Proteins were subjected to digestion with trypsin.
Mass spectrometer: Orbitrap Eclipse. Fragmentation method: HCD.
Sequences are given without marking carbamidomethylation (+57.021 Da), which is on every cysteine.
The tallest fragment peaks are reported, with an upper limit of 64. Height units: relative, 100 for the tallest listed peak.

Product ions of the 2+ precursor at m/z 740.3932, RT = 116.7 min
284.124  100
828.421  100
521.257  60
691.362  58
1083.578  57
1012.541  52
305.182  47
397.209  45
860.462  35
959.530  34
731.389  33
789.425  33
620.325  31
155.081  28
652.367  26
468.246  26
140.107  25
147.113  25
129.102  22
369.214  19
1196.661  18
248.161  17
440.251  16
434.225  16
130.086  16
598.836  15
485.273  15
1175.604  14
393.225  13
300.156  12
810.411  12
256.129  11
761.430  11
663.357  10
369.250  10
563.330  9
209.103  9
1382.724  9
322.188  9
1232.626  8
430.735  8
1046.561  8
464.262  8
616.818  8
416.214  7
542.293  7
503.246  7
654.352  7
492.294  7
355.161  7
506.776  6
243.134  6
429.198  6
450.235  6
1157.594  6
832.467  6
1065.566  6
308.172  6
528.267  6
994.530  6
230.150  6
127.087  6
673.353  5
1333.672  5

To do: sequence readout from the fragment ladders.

Converting the precursor at m/z 740.3932 (2+) to neutral mass gives 1478.772 Da.

y-ion series, C-terminus onward, starting at 19.018 (water plus a proton):
y1 147.113: +128.095 = K
y2 248.161: +101.048 = T
y3 305.182: +57.021 = G
y4 434.225: +129.043 = E
y5 521.257: +87.032 = S
y6 620.325: +99.068 = V
y7 691.362: +71.037 = A
y8 828.421: +137.059 = H
y 1012.541: +184.120 = tentatively A + L/I, order unknown
y 1083.578: +71.037 = A
y 1196.661: +113.083 = L/I
y 1382.724: +186.063 = tentatively W, or A + D, or E + G, order unknown
From the final y ion to the whole peptide (MH+): 97.06 = P

b ions in order from the N-terminus, measured from a proton (1.007):
b2 155.081: +154.074 = tentatively G + P, order unknown
b3 284.124: +129.043 = E
b4 397.209: +113.085 = L/I
b5 468.246: +71.037 = A
b 652.367: +184.121 = tentatively A + L/I, order unknown
b 789.425: +137.058 = H
b 860.462: +71.037 = A
b 959.530: +99.068 = V
b 1046.561: +87.031 = S
b 1175.604: +129.043 = E
b 1232.626: +57.022 = G
b 1333.672: +101.046 = T
Remaining mass between the last b ion and MH+ - H2O: 128.10 = K

Joining the ladders at b 155.081 and y 1382.724: 57.02 = G

That gives PGELA<184.121>HAVSEGTK; these steps do not settle the rest. Leu and Ile weigh the same, so both are written L.

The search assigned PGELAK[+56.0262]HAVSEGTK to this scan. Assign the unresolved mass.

184.121 = K[+56.0262] (calculated 184.121)
The peptide's calculated mass is 1478.773 Da.

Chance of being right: 0.90
Peak assignments: a(2) = 127.09 | y(1)-H2O = 129.10 | y(1)-NH3 = 130.09 | y(1) = 147.11 | b(2) = 155.08 | HA internal = 209.10 | y(2)-H2O = 230.15 | EL internal = 243.13 | y(2) = 248.16 | a(3) = 256.13 | b(3) = 284.12 | GEL internal = 300.16 | y(3) = 305.18 | HAV internal = 308.17 | K[+56.0262]H internal = 322.19 | a(4) = 369.21 | LAK[+56.0262] internal = 369.25 | AK[+56.0262]H internal = 393.23 | b(4) = 397.21 | y(4)-H2O = 416.21 | b(8)^2+ = 430.74 | y(4) = 434.23 | a(5) = 440.25 | b(5)-H2O = 450.24 | AK[+56.0262]HA internal = 464.26 | b(5) = 468.25 | K[+56.0262]HAV internal = 492.29 | y(5)-H2O = 503.25 | y(9)^2+ = 506.78 | y(5) = 521.26 | y(10)^2+ = 542.29 | y(11)^2+ = 598.84 | b(12)^2+ = 616.82 | y(6) = 620.33 | b(6) = 652.37 | y(12)-H2O^2+ = 654.35 | y(12)^2+ = 663.36 | y(7)-H2O = 673.35 | y(7) = 691.36 | p-H2O^2+ = 731.39 | a(7) = 761.43 | b(7) = 789.43 | y(8)-H2O = 810.41 | y(8) = 828.42 | a(8) = 832.47 | b(8) = 860.46 | b(9) = 959.53 | y(9)-H2O = 994.53 | y(9) = 1012.54 | b(10) = 1046.56 | y(10)-H2O = 1065.57 | y(10) = 1083.58 | b(11)-H2O = 1157.59 | b(11) = 1175.60 | y(11) = 1196.66 | b(12) = 1232.63 | b(13) = 1333.67 | y(13) = 1382.72